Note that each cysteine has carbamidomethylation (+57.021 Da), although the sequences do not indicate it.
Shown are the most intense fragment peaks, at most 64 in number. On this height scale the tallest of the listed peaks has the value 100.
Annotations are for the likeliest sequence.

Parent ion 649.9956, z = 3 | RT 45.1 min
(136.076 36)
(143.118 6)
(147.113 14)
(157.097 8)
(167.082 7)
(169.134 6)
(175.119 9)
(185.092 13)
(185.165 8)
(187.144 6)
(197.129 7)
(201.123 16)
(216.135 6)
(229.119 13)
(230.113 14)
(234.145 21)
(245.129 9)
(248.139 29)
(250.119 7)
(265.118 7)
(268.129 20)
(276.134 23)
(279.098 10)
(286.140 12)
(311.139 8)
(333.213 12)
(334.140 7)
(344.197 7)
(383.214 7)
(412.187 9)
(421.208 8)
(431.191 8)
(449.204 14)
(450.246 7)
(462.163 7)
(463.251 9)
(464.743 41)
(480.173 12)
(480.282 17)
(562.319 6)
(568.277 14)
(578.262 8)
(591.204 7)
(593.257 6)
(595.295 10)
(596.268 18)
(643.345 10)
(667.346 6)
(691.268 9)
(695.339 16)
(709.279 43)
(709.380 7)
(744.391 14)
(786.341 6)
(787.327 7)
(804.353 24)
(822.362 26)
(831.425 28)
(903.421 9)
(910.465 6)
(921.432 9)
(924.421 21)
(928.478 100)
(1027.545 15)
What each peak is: 928.478 -> y8; 709.279 -> b7; 464.743 -> y8^2+; 136.076 -> imm(Y); 831.425 -> y7; 822.362 -> b8; 804.353 -> b8-H2O; 234.145 -> y2; 268.129 -> int PST-H2O; 596.268 -> int PSTYF; 480.282 -> y4; 201.123 -> int DL-CO; 695.339 -> int PSTYFV; 1027.545 -> y9; 230.113 -> b2; 147.113 -> y1; 449.204 -> int GYDL; 744.391 -> y6; 185.092 -> int PS; 229.119 -> int DL; 286.140 -> int PST; 333.213 -> y3; 643.345 -> y5; 279.098 -> int YD; 691.268 -> b7-H2O; 463.251 -> y4-NH3; 412.187 -> int TYF; 903.421 -> b9-H2O; 921.432 -> b9; 157.097 -> int PS-CO; 431.191 -> b5; 311.139 -> int YF; 197.129 -> int VP; 167.082 -> int PS-H2O; 265.118 -> int TY; 216.135 -> y2-H2O; 910.465 -> y8-H2O; 169.134 -> int VP-CO
Putative peptide: TQGSGYDLVVPSTYFVSK - 99%
Modified residues: none
Elemental formula: C89H134N20O29
Calculated mass: 1946.9626 Da
Precursor error: +1.2 ppm

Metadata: The sample was sourced from Aliivibrio salmonicida LFI1238. Recorded for this sample: strain: LFI1238; medium: minimal medium with 1% beta-chitin as sole carbon source; time: mid-exponential phase. The enzyme used for digestion was trypsin. Data were collected with HCD fragmentation on Q Exactive.